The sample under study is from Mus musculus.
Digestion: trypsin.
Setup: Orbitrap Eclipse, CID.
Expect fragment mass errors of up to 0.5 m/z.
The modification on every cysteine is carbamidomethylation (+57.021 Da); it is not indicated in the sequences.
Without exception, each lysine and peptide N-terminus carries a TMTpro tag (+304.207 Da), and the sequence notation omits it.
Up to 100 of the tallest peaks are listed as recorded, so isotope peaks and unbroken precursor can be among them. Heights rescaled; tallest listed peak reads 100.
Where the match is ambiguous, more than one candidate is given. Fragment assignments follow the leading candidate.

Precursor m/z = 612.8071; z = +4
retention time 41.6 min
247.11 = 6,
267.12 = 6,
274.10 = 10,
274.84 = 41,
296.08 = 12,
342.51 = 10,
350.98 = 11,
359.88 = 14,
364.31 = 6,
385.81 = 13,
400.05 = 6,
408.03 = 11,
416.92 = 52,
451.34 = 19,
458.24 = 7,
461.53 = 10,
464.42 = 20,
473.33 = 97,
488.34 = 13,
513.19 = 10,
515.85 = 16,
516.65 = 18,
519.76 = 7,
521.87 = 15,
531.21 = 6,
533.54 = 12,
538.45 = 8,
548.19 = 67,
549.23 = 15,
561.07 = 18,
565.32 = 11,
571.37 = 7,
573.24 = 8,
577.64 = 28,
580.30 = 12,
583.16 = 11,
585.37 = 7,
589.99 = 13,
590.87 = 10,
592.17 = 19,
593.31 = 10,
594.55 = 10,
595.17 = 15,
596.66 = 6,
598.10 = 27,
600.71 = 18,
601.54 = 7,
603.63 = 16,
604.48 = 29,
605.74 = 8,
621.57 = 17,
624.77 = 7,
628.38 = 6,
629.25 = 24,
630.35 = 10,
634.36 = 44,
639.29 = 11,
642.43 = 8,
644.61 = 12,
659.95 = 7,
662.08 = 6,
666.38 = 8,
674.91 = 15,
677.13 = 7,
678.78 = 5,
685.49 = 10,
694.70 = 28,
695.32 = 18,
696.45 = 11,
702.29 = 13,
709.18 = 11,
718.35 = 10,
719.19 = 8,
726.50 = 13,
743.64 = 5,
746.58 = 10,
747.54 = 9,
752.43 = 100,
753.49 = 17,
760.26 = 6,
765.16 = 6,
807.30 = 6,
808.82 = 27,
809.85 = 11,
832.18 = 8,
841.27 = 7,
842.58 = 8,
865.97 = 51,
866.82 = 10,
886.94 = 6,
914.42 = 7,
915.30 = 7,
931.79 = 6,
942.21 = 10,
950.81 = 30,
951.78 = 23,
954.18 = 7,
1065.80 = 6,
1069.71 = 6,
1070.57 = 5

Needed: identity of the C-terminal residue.
Lysine (K).

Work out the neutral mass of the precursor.
2447.199 Da, calculated as (m/z − 1.00728) × 4.

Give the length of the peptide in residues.
Peptide length = 16 residues.

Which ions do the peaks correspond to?
451.34 → y1 +K
548.19 → y2 +P
274.84 → y2 2+
752.43 → y10 2+
808.82 → y11 2+ +L
865.97 → y12 2+ +N
718.35 → b4
416.92 → b5 2+ +N
549.23 → y2 13C

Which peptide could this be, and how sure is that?
NNGQNLDEDLGHCEPK
Certainty: 99%

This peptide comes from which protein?
GrpE protein homolog 1, mitochondrial (Grpel1, Q99LP6), residues 35 to 50.

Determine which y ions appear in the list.
y1, y2, y10, y11 and y12.